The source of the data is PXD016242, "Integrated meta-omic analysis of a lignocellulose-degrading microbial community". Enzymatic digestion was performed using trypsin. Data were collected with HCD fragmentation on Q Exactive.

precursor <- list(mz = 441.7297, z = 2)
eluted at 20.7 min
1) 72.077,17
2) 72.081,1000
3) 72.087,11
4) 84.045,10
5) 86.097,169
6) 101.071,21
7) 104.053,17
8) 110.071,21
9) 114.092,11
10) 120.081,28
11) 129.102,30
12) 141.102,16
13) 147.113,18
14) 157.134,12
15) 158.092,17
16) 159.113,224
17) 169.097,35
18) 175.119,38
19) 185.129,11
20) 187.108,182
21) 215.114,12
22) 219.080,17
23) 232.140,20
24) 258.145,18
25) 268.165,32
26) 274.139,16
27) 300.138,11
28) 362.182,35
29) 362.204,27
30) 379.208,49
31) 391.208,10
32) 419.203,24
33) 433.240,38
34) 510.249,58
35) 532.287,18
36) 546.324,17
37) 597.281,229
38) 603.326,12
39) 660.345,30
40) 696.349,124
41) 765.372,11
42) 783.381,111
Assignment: VSVSMFGR
Confidence: 0.99
Chemical formula: C38H63N11O11S; Theoretical neutral mass: 881.4429 Da; Precursor mass error: +2.2 ppm; From protein: Transcription termination/antitermination protein NusG (nusG, A3DIY9); Neutral mass: 881.445 Da
Explained peaks:
mz,ion
72.081,imm(V)
104.053,imm(M)
120.081,imm(F)
158.092,y1-17
159.113,a2
169.097,b2-18
175.119,y1
187.108,b2
215.114,y2-17
219.080,int(SM)
232.140,y2
268.165,b3-18
274.139,int(SVS)
362.182,y3-17
379.208,y3
510.249,y4
597.281,y5
696.349,y6
765.372,y7-18
783.381,y7